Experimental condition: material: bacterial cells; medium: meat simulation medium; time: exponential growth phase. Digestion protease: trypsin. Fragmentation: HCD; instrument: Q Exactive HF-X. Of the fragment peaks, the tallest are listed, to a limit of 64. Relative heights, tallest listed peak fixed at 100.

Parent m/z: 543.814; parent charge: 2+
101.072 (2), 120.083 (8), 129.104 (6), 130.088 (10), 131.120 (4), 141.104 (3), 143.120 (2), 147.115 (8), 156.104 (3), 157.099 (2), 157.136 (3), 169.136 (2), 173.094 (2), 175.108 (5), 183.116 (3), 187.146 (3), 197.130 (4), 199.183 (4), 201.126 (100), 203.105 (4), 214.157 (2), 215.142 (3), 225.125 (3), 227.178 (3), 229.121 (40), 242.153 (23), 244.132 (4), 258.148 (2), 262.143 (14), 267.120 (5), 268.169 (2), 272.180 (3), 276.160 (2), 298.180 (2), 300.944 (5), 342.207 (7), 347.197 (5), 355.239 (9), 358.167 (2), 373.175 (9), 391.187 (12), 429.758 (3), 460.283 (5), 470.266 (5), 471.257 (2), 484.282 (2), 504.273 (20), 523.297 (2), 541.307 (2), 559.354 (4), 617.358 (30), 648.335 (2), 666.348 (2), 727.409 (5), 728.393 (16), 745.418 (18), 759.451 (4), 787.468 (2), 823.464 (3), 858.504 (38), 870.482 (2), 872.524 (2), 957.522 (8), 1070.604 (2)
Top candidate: DILQIIEDK (confidence 0.99)
Elemental formula: C48H83N11O17
Calculated monoisotopic mass: 1085.5968 Da
Residues whose order the peaks leave open: D1-I2
Assigned peaks: 101.072 (imm. Q); 129.104 (y1-H2O); 130.088 (y1-NH3); 147.115 (y1); 199.183 (int IL-CO); 201.126 (a2); 214.157 (int LQ-CO); 227.178 (int IL); 229.121 (b2); 242.153 (int LQ); 244.132 (y2-H2O); 262.143 (y2); 342.207 (b3); 355.239 (int ILQ); 358.167 (int IED); 373.175 (y3-H2O); 391.187 (y3); 429.758 (y7^2); 470.266 (b4); 484.282 (int QIIE); 504.273 (y4); 617.358 (y5); 727.409 (y6-H2O); 728.393 (y6-NH3); 745.418 (y6); 858.504 (y7)